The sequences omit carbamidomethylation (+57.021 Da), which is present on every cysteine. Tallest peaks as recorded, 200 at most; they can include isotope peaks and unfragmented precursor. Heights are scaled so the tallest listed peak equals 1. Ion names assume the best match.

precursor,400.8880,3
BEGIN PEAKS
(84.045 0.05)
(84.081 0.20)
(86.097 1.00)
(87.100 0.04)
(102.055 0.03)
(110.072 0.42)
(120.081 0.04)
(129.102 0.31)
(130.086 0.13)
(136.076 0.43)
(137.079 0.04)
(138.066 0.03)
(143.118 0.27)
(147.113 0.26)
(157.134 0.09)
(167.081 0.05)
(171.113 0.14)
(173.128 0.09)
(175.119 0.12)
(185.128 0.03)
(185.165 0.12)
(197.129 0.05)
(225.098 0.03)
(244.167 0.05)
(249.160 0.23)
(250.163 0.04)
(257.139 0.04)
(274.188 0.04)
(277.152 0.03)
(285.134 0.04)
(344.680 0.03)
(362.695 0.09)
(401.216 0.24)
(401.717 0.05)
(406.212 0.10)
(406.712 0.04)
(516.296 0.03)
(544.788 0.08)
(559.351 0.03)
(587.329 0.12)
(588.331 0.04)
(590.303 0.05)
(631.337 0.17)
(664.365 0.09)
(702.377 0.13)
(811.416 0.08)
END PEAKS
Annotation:
y1 +R 175.12
y4 +QVN 516.30
y5 +A 587.33
y6 2+ +H 362.70
y7 +S 811.42
y7 2+ 406.21
b2 +LY 277.15
a2 249.16
internal-SH 225.10
imm. Q-NH3 84.05
imm. L/I 86.10
imm. H 110.07
imm. Y 136.08
imm. L/I iso1 87.10
imm. Y iso1 137.08
a2 iso1 250.16
y7 2+ iso1 406.71
y5 iso1 588.33
Candidates, best first: {"LYISHAQVNR": "98%"}
Modified residues: none
Elemental formula: C53H85N17O15
Monoisotopic mass: 1199.6411 Da
Share of listed intensity explained: 51%
Bonds covered: 6 of 9
From protein: RL17, ribosomal protein 17-like 60S large ribosomal subunit (RL17, B8BY08)
Measured neutral mass: 1199.642 Da
Residues the ladder does not order: L1-Y2, Q7-N9

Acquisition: Proteolytic enzyme: trypsin. The instrument was Q Exactive.